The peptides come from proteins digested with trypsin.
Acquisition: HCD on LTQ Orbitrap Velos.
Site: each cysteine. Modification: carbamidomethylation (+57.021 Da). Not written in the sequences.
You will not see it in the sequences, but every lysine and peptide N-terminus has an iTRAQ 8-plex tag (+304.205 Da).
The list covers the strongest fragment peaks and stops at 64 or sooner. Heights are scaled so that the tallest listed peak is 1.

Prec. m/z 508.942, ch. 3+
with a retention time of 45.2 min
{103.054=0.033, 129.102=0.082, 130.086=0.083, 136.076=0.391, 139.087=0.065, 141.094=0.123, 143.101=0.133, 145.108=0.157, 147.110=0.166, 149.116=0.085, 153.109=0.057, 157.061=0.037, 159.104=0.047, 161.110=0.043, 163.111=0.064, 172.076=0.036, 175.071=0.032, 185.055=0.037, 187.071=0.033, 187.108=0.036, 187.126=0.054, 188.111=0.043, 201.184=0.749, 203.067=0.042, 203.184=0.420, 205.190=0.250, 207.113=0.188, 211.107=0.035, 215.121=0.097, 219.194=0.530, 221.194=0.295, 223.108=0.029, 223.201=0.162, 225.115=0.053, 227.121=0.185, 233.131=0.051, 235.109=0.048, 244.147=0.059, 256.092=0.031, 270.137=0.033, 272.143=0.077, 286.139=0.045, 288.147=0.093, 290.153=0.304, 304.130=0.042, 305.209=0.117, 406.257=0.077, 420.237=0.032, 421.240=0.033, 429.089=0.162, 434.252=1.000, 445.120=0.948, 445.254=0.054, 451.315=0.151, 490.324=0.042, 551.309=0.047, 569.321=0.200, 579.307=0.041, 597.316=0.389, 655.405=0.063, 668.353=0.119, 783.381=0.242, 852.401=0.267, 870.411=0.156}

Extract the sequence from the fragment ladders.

The precursor ion (m/z 508.942, charge 3+) has a neutral mass of 1523.804 Da.

b ions, from the N-terminus, starting at a proton (1.007):
b1 434.252: +433.245 = E with the terminal +304.21
b2 597.316: +163.064 = Y
b3 668.353: +71.037 = A
b4 783.381: +115.028 = D
b5 870.411: +87.030 = S
MH+ - H2O - last b ion: 636.39 = a gap of unknown composition

These singly charged ions give only part of the sequence: EYADS[gap 636.39].

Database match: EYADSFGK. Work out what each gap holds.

FGK[iTRAQ8plex] accounts for the 636.39 gap (calc. 636.390).
Whole peptide: calculated 1523.808 Da, measured 1523.804.

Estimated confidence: 0.99
What each peak is: 136.076 = immonium Y, 305.209 = tag ion, 406.257 = a1, 434.252 = b1, 451.315 = y1, 490.324 = y2-18, 569.321 = a2, 579.307 = b2-18, 597.316 = b2, 655.405 = y3, 668.353 = b3, 783.381 = b4, 852.401 = b5-18, 870.411 = b5